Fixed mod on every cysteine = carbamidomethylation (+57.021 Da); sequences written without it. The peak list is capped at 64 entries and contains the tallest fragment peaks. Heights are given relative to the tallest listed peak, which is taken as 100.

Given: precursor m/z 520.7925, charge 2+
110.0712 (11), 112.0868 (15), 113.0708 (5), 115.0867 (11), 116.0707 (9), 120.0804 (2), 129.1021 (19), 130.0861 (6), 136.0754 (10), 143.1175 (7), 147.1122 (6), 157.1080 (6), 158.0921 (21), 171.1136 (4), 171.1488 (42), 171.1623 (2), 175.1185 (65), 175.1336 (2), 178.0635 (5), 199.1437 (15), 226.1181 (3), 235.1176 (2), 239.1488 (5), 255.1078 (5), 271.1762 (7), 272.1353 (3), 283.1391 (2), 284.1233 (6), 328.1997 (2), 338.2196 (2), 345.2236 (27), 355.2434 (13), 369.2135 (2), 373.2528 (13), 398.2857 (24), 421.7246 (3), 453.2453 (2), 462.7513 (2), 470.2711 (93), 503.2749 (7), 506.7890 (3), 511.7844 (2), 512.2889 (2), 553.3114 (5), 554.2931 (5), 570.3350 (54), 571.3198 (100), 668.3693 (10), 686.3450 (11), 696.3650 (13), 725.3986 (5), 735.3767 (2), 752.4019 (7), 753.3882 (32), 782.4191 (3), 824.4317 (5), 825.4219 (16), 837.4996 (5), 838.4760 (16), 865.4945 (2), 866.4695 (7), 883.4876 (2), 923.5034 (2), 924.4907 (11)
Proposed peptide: LRAEPEGLR
Confidence in the match: 0.65
Runners-up: LRAEEPGLR (confidence 0.10); something unlisted (confidence 0.25)
Labelled peaks, assuming the first:
110.0712 11 unassigned
112.0868 15 R-NH3 immonium
113.0708 5 unassigned
115.0867 11 unassigned
116.0707 9 unassigned
120.0804 2 unassigned
129.1021 19 unassigned
130.0861 6 unassigned
136.0754 10 unassigned
143.1175 7 int. GL-CO
147.1122 6 unassigned
157.1080 6 y1-H2O
158.0921 21 y1-NH3
171.1136 4 int. GL
171.1488 42 unassigned
171.1623 2 unassigned
175.1185 65 y1
175.1336 2 unassigned
178.0635 5 unassigned
199.1437 15 unassigned
226.1181 3 unassigned
235.1176 2 unassigned
239.1488 5 unassigned
255.1078 5 unassigned
271.1762 7 y2-NH3
272.1353 3 unassigned
283.1391 2 unassigned
284.1233 6 int. PEG
328.1997 2 y3-NH3
338.2196 2 unassigned
345.2236 27 y3
355.2434 13 unassigned
369.2135 2 unassigned
373.2528 13 unassigned
398.2857 24 unassigned
421.7246 3 unassigned
453.2453 2 b4-NH3
462.7513 2 unassigned
470.2711 93 b4
503.2749 7 unassigned
506.7890 3 unassigned
511.7844 2 precursor-H2O^2
512.2889 2 precursor-H2O^2+i
553.3114 5 y5-H2O
554.2931 5 y5-NH3
570.3350 54 unassigned
571.3198 100 y5
668.3693 10 a6
686.3450 11 unassigned
696.3650 13 b6
725.3986 5 unassigned
735.3767 2 b7-H2O
752.4019 7 unassigned
753.3882 32 b7
782.4191 3 unassigned
824.4317 5 unassigned
825.4219 16 unassigned
837.4996 5 unassigned
838.4760 16 a8
865.4945 2 unassigned
866.4695 7 b8
883.4876 2 unassigned
923.5034 2 unassigned
924.4907 11 unassigned

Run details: The study's record names Mycobacterium tuberculosis and Homo sapiens. Experimental condition: extract: FASP tryptic digest. The protein sample was treated with trypsin for digestion. Instrument and fragmentation method: Q Exactive, HCD.